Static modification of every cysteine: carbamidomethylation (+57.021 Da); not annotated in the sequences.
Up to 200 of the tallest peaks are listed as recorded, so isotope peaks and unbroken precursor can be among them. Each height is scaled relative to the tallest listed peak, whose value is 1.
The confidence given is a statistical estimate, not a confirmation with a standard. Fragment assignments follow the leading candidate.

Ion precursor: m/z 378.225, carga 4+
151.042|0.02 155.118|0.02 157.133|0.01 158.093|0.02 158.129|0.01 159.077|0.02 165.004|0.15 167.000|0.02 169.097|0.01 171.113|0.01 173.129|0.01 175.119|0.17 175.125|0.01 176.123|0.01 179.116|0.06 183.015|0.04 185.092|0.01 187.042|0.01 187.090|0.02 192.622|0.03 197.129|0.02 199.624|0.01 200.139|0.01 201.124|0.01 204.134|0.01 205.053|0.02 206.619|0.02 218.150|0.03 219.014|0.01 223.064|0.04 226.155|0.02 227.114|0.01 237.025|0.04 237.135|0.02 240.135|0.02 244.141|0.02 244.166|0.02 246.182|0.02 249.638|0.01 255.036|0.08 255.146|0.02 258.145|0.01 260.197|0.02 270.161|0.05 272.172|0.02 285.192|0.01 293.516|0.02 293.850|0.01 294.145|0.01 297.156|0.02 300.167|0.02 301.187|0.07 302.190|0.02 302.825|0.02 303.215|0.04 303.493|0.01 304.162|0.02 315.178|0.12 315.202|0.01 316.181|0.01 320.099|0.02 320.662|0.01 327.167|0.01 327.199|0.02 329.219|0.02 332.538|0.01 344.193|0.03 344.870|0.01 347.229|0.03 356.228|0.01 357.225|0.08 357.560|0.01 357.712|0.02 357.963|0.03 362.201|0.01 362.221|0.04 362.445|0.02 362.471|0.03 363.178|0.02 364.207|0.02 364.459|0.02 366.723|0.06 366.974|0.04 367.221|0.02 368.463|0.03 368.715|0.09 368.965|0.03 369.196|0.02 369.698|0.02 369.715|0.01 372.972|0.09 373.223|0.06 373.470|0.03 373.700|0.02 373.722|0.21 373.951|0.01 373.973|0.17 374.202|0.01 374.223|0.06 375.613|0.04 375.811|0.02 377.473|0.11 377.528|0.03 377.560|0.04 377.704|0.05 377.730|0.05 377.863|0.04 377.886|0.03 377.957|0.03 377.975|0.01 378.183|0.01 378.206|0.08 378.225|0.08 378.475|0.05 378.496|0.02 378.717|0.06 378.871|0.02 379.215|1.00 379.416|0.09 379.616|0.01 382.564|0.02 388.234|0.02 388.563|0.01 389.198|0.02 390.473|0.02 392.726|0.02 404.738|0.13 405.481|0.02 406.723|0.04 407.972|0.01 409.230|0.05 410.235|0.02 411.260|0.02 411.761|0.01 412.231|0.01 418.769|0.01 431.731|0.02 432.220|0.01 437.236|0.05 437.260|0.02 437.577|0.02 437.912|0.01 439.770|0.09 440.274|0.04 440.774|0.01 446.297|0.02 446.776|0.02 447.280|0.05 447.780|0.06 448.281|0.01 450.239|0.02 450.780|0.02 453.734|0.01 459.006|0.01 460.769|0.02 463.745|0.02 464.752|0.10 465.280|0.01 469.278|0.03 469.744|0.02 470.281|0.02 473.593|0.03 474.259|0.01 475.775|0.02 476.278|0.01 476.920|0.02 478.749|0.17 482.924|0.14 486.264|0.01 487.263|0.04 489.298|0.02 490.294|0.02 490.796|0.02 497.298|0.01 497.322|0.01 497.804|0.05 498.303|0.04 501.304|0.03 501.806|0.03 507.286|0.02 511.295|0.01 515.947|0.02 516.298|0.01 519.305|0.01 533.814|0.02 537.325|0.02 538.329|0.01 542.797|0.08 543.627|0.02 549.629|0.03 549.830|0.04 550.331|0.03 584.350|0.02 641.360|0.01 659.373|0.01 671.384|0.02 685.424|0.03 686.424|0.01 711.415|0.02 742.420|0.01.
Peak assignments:
373.722,parent-H2O++++
373.973,parent-H2O++++ isotope
315.178,b3
378.225,parent++++
374.223,parent-H2O++++ 2nd isotope
378.475,parent++++ isotope
549.830,y10++
501.304,y9++
501.806,y9++ isotope
685.424,y6
550.331,y10++ isotope
450.780,y8++
158.093,b3++
244.141,b2
260.197,y2
297.156,b6-NH3++
255.146,b5++
206.619,b4++
316.181,b3 isotope
686.424,y6 isotope
227.114,b2-NH3
412.231,b4
ID: SRAPPTSKPKAELK 0.98
Modifications: none | Formula: C66H116N20O20 | Share of listed intensity explained: 14% | Backbone bonds with an ion: 7 of 13 | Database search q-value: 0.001 | From protein: Ankyrin repeat and SAM domain-containing protein 1A (ANKS1A, Q92625) | Precursor neutral mass: 1508.871 Da | Residues the ladder does not order: S1-R2, S7-K8, P9-E12, L13-K14

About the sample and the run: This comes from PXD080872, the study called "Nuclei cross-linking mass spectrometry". The specimen is from Homo sapiens. Structural interactome profiling of the nuclear pore complex by cross-linking mass spectrometry on intact nuclei isolated from HEK293 cells. Nuclei were cross-linked with an enrichable cross-linker, and the cross-linked peptides were enriched and fractionated before LC-MS. Recorded for this sample: run type: fraction series; strain: HEK293; material: isolated nuclei; treatment: cross-linked with Azide-A-DSBSO; dose: 4 mM; extract: DBCO-enriched cross-linked peptides. Cleavage enzyme: trypsin. Tandem mass spectra were obtained on Orbitrap Exploris 480 by means of HCD fragmentation.